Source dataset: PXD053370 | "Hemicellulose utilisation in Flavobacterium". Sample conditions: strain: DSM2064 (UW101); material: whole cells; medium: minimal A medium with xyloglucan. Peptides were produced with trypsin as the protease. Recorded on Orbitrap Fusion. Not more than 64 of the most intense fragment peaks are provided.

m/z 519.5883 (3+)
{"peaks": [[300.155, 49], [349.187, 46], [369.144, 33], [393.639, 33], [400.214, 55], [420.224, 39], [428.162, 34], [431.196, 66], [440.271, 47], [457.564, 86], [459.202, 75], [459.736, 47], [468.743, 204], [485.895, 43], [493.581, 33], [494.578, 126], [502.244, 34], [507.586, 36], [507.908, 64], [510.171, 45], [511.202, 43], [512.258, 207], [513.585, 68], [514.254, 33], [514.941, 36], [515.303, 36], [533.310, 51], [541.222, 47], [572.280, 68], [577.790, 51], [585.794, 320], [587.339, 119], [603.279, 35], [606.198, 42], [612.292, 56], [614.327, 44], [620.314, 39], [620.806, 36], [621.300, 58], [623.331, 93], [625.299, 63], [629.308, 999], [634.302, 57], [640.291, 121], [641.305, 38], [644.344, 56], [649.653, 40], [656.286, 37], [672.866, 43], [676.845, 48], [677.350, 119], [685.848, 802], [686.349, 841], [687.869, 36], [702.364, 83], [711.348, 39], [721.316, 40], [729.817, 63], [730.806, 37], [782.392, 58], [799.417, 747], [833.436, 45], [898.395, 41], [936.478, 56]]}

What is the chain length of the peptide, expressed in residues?
It contains 13 residues.

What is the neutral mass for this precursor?
In daltons, 1555.743, from (m/z − 1.00728) × 3.

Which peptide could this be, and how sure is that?
GELSFSHPDFHKR
ID confidence: high, 99%

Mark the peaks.
300.155: b3 | 400.214: y6 2+ | 440.271: y3 | 459.736: y7-H2O 2+ | 468.743: y7 2+ | 512.258: y8 2+ | 513.585: precursor-H2O 3+ | 585.794: y9 2+ | 587.339: y4 | 603.279: b6-H2O | 629.308: y10 2+ | 676.845: y11-H2O 2+ | 685.848: y11 2+ | 686.349: y11 2+ 13C | 702.364: y5 | 782.392: y6-NH3 | 799.417: y6 | 936.478: y7

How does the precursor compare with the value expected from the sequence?
The calculated m/z equals 519.5917; accordingly, the error equals -6.5 ppm.